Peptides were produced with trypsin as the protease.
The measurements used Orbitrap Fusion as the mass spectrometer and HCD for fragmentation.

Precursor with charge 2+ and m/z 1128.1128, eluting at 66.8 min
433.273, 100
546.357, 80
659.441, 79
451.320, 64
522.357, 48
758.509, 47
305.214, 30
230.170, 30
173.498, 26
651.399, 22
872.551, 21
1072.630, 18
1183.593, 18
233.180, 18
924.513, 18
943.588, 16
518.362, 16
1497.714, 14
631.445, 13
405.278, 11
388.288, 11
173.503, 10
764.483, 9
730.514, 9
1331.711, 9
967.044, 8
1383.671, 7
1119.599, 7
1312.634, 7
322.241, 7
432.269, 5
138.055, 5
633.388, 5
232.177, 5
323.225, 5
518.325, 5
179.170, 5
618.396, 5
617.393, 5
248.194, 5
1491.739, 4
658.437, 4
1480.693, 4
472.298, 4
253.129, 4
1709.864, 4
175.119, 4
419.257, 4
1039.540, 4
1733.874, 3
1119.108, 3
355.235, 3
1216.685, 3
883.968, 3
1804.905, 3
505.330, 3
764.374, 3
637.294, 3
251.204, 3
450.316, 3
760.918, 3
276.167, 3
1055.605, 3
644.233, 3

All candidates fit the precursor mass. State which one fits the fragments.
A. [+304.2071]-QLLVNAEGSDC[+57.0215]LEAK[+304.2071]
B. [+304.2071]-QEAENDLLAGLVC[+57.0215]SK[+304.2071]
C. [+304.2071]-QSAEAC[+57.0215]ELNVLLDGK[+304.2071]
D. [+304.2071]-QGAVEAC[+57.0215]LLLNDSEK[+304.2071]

Answer: A, [+304.2071]-QLLVNAEGSDC[+57.0215]LEAK[+304.2071].

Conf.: 0.99
Fragment assignments: 305.214 = intact tag | 405.278 = a1 | 433.273 = b1 | 451.320 = y1 | 505.330 = y2-NH3 | 518.362 = a2 | 522.357 = y2 | 546.357 = b2 | 631.445 = a3 | 633.388 = y3-H2O | 651.399 = y3 | 659.441 = b3 | 730.514 = a4 | 758.509 = b4 | 764.483 = y4 | 872.551 = b5 | 924.513 = y5 | 943.588 = b6 | 1039.540 = y6 | 1055.605 = b7-NH3 | 1072.630 = b7 | 1119.108 = precursor-H2O^2 | 1119.599 = precursor-NH3^2 | 1183.593 = y8 | 1216.685 = b9 | 1312.634 = y9 | 1331.711 = b10 | 1383.671 = y10 | 1480.693 = y11-NH3 | 1491.739 = b11 | 1497.714 = y11 | 1709.864 = y13 | 1733.874 = b13 | 1804.905 = b14